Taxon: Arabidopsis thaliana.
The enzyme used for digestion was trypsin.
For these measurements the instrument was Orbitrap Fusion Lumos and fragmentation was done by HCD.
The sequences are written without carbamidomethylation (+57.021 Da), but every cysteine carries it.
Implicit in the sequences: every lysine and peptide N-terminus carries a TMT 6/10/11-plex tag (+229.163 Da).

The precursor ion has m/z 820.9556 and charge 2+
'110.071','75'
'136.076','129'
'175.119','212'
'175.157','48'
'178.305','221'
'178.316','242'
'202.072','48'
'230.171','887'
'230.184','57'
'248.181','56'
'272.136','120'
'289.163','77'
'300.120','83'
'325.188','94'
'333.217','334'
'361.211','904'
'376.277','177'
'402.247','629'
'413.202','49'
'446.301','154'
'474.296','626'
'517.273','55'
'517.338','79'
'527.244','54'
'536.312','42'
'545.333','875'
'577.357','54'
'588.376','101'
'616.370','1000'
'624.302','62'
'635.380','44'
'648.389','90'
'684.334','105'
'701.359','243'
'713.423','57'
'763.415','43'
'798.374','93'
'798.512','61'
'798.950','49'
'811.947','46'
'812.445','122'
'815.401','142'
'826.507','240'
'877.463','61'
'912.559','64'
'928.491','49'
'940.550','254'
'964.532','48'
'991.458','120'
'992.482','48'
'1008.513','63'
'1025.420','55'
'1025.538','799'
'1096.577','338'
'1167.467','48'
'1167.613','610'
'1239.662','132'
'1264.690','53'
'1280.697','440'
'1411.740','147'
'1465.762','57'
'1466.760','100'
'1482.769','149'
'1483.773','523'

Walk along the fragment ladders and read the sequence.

Charge 2+ and m/z 820.9556 put the neutral mass of the precursor at 1639.897 Da.

y ions: C-terminus first, starting mass water plus a proton (19.018):
y1 175.119: +156.101 = R
y2 289.163: +114.044 = N
y3 402.247: +113.084 = L/I
y4 517.273: +115.026 = D
y6 701.359: +184.086 = maybe P + S; order not shown
y7 815.401: +114.042 = N
y8 928.491: +113.090 = L/I
y9 1025.538: +97.047 = P
y10 1096.577: +71.039 = A
y11 1167.613: +71.036 = A
y12 1280.697: +113.084 = L/I
MH+ minus the last y ion: 360.21 = M with the terminal +229.16

b series, read from the N-terminus, beginning at a proton (1.007):
b1 361.211: +360.204 = M with the terminal +229.16
b2 474.296: +113.085 = L/I
b3 545.333: +71.037 = A
b4 616.370: +71.037 = A
b5 713.423: +97.053 = P
b6 826.507: +113.084 = L/I
b7 940.550: +114.043 = N
b ion 1239.662: +299.112 = residues left unassigned
MH+ minus water minus the last b ion: 383.23 = residues left unassigned

From these steps alone: MLAAPLN<184.086>DLNR. L stands for leucine or isoleucine, which have the same mass.

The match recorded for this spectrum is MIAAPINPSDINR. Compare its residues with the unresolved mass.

PS accounts for the 184.086 gap (calc. 184.085).
Calculated mass 1639.892 Da; observed 1639.897 Da.

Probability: 0.99
Fragment matches: 175.119 -> y1; 230.171 -> cleaved tag; 272.136 -> y2-NH3; 289.163 -> y2; 300.120 -> internal PSD; 325.188 -> internal PIN; 333.217 -> a1; 361.211 -> b1; 402.247 -> y3; 413.202 -> internal PSDI; 446.301 -> a2; 474.296 -> b2; 517.273 -> y4; 517.338 -> a3; 527.244 -> internal PSDIN; 545.333 -> b3; 588.376 -> a4; 616.370 -> b4; 624.302 -> internal PINPSD; 684.334 -> y6-NH3; 701.359 -> y6; 713.423 -> b5; 798.374 -> y7-NH3; 798.512 -> a6; 811.947 -> p-H2O^2; 812.445 -> p-NH3^2; 815.401 -> y7; 826.507 -> b6; 912.559 -> a7; 928.491 -> y8; 940.550 -> b7; 1008.513 -> y9-NH3; 1025.538 -> y9; 1096.577 -> y10; 1167.613 -> y11; 1239.662 -> b10; 1280.697 -> y12